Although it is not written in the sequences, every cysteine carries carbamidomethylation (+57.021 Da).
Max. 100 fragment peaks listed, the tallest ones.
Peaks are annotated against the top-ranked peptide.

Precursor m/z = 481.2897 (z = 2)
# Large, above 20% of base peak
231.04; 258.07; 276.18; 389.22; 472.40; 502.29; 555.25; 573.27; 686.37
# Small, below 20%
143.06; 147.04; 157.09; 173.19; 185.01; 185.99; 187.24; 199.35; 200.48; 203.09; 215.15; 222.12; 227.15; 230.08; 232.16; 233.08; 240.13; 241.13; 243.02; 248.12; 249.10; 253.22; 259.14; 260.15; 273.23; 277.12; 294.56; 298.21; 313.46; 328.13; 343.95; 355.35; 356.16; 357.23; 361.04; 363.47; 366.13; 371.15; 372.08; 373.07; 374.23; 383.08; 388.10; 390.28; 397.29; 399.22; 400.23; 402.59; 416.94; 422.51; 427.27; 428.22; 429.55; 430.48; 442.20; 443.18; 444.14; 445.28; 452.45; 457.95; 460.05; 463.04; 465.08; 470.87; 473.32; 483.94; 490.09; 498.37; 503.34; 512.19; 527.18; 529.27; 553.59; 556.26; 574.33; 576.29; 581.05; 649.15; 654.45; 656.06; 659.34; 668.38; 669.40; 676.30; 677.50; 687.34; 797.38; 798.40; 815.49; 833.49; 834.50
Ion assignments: 147.04 -> y1, 502.29 -> y4, 343.95 -> y6^2, 833.49 -> y7, 258.07 -> b2-H2O, 442.20 -> b4-H2O, 555.25 -> b5-H2O, 797.38 -> b7-H2O, 248.12 -> a2, 276.18 -> y2 or b2, 372.08 -> b3-NH3 or y3-NH3, 389.22 -> y3 or b3, 573.27 -> y5 or b5, 668.38 -> b6-H2O or y6-H2O, 686.37 -> y6 or b6, 472.40 -> parent-H2O^2, 503.34 -> y4 isotope, 834.50 -> y7 isotope
Likeliest peptide: QFIALLEK
Confidence: firm
Formula: C46H76N10O12 | Intensity explained: 56% | Backbone bonds with an ion: 4 of 7 | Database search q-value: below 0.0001 | Species: Filifactor alocis | Residues the ladder does not order: I3-A4, L5-E7

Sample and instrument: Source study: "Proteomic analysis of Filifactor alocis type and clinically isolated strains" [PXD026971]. This sample is of Filifactor alocis origin. Recorded for this sample: material: cells; medium: fastidious anaerobe agar; time: 3 days; extract: tryptic digest (PreOmics iST). Cleaved with trypsin. MS instrument: Orbitrap Fusion | fragmentation: HCD. Fragment tolerance: 0.5 m/z.